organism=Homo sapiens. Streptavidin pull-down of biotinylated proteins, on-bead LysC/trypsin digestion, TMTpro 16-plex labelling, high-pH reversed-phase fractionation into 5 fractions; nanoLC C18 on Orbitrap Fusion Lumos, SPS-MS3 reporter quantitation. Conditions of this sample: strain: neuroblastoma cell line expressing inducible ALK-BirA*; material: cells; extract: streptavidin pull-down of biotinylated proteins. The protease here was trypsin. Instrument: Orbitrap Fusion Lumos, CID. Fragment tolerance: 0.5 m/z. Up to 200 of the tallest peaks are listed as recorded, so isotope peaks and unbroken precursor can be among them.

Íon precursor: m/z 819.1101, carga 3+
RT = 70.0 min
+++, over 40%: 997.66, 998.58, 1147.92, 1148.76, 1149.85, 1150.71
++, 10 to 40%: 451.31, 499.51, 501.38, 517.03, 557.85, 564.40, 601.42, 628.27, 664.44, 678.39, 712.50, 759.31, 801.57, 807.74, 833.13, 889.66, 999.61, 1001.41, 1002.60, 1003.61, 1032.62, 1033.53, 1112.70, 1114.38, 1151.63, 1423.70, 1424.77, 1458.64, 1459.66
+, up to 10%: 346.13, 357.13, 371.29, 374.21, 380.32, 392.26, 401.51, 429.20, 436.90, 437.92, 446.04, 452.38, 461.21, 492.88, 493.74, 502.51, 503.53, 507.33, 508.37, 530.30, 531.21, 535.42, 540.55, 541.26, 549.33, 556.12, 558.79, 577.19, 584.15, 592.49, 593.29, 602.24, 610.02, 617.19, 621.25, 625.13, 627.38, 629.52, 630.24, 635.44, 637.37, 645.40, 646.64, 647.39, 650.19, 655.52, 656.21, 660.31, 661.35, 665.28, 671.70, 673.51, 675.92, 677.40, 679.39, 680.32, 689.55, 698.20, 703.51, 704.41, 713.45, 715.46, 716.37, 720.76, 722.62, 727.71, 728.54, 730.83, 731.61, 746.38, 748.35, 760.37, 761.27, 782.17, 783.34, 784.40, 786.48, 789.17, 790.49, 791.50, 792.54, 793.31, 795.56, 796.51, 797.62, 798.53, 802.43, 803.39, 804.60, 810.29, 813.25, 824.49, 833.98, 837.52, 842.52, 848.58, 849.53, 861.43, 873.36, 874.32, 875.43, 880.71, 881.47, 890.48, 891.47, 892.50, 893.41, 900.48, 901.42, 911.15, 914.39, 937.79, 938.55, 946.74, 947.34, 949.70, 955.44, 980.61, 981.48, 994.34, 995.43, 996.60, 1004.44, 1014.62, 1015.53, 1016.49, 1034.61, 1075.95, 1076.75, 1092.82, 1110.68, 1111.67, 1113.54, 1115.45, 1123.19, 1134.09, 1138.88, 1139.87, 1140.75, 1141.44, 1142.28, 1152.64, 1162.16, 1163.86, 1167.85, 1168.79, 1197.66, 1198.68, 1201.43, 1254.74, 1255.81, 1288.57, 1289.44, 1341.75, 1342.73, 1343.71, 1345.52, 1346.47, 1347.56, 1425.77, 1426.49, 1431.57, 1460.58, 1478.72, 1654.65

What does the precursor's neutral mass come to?
Subtract 1.00728 from the m/z and multiply the result by 3: 2454.308 Da.

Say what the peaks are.
y3 +K(tmtpro)PR = 704.41, y4 +P = 801.57, y4++ = 401.51, y6 +PV = 997.66, y6++ = 499.51, y7 +I = 1110.68, y8 +G = 1167.85, y9 +S = 1254.74, y10 +S = 1341.75, y16++ = 1032.62, b1 +(tmtpro)-S = 392.26, b2 +C(mmts) = 541.26, b3 +S = 628.27, b4 +M = 759.31, b5 +N = 873.36, b6 +Q = 1001.41, b6++ = 501.38, b7 +L = 1114.38, b7++ = 557.85, b8++ +S = 601.42, b9 +S = 1288.57, b10 +G = 1345.52, b11 +I = 1458.64, b10-H2O++ = 664.44, b4 iso1 = 760.37, y4 iso1 = 802.43, b5 iso1 = 874.32, y6 iso1 = 998.58, y7 iso1 = 1111.67, b7 iso1 = 1115.45, y8 iso1 = 1168.79, y9 iso1 = 1255.81, y10 iso1 = 1342.73, b11 iso1 = 1459.66

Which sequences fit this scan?
(tmtpro)-SC(mmts)SMNQLSSGIPVPK(tmtpro)PR [0.99]